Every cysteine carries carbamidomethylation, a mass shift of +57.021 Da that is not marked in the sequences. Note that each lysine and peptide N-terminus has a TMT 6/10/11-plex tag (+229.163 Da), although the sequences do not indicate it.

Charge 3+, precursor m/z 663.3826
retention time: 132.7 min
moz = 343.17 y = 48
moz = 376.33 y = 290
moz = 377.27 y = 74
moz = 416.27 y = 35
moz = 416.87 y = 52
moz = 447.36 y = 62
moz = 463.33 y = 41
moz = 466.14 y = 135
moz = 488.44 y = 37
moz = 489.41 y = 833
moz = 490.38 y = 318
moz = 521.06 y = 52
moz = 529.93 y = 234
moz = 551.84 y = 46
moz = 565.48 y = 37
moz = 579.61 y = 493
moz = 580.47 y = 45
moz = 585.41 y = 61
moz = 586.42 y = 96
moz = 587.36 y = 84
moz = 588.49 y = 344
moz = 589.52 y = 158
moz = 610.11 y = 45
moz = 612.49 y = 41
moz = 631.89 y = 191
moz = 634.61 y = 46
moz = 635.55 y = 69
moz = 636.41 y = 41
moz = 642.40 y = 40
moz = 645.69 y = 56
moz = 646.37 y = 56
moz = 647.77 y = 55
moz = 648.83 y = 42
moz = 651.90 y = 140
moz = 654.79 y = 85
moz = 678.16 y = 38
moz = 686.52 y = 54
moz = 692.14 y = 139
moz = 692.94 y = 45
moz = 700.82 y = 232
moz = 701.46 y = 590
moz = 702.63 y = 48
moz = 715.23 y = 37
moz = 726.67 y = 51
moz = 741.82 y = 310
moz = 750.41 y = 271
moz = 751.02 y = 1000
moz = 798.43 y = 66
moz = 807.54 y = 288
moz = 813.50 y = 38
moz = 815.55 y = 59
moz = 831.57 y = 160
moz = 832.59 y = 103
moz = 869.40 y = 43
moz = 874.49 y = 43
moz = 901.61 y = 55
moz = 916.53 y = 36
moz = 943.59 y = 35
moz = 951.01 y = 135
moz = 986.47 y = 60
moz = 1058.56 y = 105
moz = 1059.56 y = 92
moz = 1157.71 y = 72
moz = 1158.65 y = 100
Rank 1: EILTEQDVN[+0.9840]GAVLK
Certainty: fairly high, 90%
Runners-up: nothing close
PTMs: deamidation on N9 | Theoretical neutral mass: 1987.1243 Da | Precursor mass error: +0.8 ppm | Cleavages seen: 8 of 13 | Protein: Sterile alpha motif domain-containing protein 9 (SAMD9, Q5K651) | Protein positions: 34-47 | Measured neutral mass: 1987.126 Da | Order not shown by the fragments: E1-L3, E5-Q6, N9-A11
Peak identities: 376.33 [y1]; 377.27 [y1 M+1]; 416.27 [y6++]; 466.14 [y7++]; 489.41 [y2]; 490.38 [y2 M+1]; 529.93 [b7++]; 579.61 [b8++]; 585.41 [b3]; 588.49 [y3]; 589.52 [y3 M+1]; 651.90 [y10++]; 686.52 [b4]; 692.14 [b11-H2O++]; 700.82 [b11++]; 750.41 [b12++]; 813.50 [y6-H2O]; 831.57 [y6]; 832.59 [y6 M+1]; 943.59 [b6]; 1058.56 [b7]; 1157.71 [b8]

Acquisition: Organism of origin: Homo sapiens. Sample details: run type: fraction series; strain: Jurkat; material: cells; health: T-cell acute lymphoblastic leukemia cell line; time: 4 hours; tmt channels: vehicle (DMSO) x3, ALV1 1 µM, ALV2 1 µM; fraction: 13. For digestion, trypsin was used. Instrument: Orbitrap Fusion Lumos; fragmentation: CID. Fragment tolerance: 0.5 m/z.